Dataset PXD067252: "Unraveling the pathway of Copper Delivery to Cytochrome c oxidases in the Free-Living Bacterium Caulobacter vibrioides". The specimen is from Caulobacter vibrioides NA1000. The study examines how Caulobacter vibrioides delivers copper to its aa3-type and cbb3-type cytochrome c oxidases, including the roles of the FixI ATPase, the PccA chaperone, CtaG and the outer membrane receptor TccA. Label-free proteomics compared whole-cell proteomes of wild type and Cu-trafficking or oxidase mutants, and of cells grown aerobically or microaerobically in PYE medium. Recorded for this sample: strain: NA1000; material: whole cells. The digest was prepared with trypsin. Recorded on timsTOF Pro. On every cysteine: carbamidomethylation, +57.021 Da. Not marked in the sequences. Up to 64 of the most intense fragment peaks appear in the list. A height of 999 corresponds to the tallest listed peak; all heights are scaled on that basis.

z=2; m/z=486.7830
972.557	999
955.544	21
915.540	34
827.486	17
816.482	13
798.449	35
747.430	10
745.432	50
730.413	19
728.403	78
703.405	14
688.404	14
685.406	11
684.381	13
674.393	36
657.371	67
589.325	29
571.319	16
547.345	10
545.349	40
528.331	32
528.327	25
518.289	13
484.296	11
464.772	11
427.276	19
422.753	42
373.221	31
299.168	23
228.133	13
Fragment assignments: 545.349 y4, 674.393 y5, 745.432 y6, 373.221 y6^2, 422.753 y7^2, 915.540 y8, 228.133 b3, 299.168 b4, 798.449 b8, 427.276 y3-17, 528.327 y4-17, 657.371 y5-17, 728.403 y6-17, 827.486 y7-17, 972.557 prec
Candidate: GAVAETIRR
Certainty: firm
Next best: n/a
PTMs: none; Error: +0.2 ppm; Taxon: Caulobacter vibrioides; Peptide ends: one end was not made by the enzyme; Order not shown by the fragments: T6-R8